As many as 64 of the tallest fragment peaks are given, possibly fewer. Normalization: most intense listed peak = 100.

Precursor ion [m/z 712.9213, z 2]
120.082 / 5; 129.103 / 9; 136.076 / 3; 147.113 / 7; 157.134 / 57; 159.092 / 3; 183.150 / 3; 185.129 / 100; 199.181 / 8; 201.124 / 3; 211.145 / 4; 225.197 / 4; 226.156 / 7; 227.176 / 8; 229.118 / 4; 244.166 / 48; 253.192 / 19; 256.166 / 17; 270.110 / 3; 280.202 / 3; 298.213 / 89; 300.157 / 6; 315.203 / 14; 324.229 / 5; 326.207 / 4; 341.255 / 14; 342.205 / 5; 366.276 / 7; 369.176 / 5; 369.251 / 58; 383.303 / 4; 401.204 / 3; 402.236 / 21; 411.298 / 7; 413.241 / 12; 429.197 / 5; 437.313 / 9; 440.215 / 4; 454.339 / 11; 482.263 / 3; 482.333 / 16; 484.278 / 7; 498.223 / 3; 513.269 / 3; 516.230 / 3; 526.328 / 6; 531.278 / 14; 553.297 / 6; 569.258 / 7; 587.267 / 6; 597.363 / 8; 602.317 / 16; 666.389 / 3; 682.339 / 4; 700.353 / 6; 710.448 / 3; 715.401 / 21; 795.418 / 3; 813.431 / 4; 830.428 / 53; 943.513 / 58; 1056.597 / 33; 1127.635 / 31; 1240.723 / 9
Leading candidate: ALLALIDLAESAPK, 0.99
Elemental formula: C65H113N15O20
Theoretical neutral mass: 1423.8286 Da
Precursor error: -0.4 ppm
Intensity explained: 82%
Bond coverage: 12 of 13
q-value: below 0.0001
Organism: Gibberella zeae
Order not fixed by the main ion series: A1-L2
Ion assignments:
147.113 → y1
244.166 → y2
315.203 → y3
402.236 → y4
531.278 → y5
602.317 → y6
715.401 → y7
830.428 → y8
943.513 → y9
1056.597 → y10
1127.635 → y11
1240.723 → y12
185.129 → b2
298.213 → b3
369.251 → b4
482.333 → b5
710.448 → b7
129.103 → y1-H2O
226.156 → y2-H2O
513.269 → y5-H2O
280.202 → b3-H2O
157.134 → a2
341.255 → a4
454.339 → a5
199.181 → internal LL-CO
201.124 → internal ID-CO
227.176 → internal LL
229.118 → internal ID
300.157 → internal DLA
342.205 → internal LID
401.204 → internal LAES
411.298 → internal LLAL
413.241 → internal ALID
429.197 → internal DLAE

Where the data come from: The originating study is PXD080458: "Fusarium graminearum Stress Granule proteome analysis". The biological source of the sample is Fusarium graminearum. Enzyme: trypsin. Instrument = Q Exactive.